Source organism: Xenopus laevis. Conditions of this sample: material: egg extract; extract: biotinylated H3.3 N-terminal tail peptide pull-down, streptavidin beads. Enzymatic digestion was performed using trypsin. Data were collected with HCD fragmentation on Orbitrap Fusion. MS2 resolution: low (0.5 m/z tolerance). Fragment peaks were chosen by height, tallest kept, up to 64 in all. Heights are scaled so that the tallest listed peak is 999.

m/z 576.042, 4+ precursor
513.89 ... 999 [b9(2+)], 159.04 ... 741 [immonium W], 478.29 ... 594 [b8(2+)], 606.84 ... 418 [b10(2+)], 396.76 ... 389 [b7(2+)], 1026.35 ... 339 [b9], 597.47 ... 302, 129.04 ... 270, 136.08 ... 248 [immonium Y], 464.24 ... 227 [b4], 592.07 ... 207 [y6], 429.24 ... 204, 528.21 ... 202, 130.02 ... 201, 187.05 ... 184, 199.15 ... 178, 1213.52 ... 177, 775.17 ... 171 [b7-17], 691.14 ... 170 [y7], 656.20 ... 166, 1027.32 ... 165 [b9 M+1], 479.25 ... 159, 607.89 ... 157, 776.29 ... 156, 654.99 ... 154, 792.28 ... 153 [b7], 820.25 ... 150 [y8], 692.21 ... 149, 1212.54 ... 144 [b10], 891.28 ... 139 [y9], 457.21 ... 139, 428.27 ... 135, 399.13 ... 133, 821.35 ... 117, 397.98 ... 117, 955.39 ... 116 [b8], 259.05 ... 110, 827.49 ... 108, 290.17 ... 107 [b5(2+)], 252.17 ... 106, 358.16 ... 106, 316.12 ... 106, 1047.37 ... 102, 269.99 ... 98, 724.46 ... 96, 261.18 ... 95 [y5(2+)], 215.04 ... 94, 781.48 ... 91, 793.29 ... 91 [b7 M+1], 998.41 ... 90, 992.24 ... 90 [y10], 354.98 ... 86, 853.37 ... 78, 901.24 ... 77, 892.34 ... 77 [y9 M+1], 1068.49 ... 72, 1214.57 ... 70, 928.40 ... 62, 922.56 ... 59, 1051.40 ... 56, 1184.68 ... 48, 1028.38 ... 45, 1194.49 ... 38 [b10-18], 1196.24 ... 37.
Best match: HLRGDVNYAWPTAEVAVM(+15.99)GAK
Posterior probability: 0.99
Mods: oxidation on M18 | Chemical formula: C102H157N29O30S | Calculated mass: 2300.1372 Da | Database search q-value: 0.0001 | Measured neutral mass: 2300.139 Da | Order taken from the database: H1-G4, V6-N7, V17-K21